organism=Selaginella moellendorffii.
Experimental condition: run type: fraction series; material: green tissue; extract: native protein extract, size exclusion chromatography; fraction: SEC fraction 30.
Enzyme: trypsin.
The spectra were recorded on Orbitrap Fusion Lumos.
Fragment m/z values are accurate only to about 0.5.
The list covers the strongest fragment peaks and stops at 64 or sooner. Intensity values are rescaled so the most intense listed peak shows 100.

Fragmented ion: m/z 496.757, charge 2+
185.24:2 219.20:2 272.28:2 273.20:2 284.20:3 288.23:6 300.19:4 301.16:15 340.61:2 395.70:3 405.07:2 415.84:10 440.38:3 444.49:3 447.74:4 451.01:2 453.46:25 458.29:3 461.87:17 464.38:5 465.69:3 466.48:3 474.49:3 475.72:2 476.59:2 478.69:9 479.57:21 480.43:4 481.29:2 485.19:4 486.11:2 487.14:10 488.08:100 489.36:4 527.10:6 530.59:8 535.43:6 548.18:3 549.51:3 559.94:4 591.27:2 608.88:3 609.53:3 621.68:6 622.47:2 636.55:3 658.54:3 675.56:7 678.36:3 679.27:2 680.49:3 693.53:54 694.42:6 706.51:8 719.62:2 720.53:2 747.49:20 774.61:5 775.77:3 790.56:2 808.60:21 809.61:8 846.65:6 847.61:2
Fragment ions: 535.43 = y4; 636.55 = y5 +T; 693.53 = y6 +G; 808.60 = y7 +D; 453.46 = y8++ +P; 300.19 = b3 +SPD; 458.29 = b5 +GT; 846.65 = b8 +FQI; 675.56 = y6-H2O; 790.56 = y7-H2O; 440.38 = b5-H2O; 488.08 = precursor-H2O++; 694.42 = y6 M+1; 809.61 = y7 M+1; 847.61 = b8 M+1
Possible peptides:
1) SPDGTFQIK - 0.99
Modified residues: none; Elemental formula: C44H69N11O15; Theoretical neutral mass: 991.4975 Da; Explained intensity: 51%; Bonds covered: 6 of 8; Order not shown by the fragments: F6-I8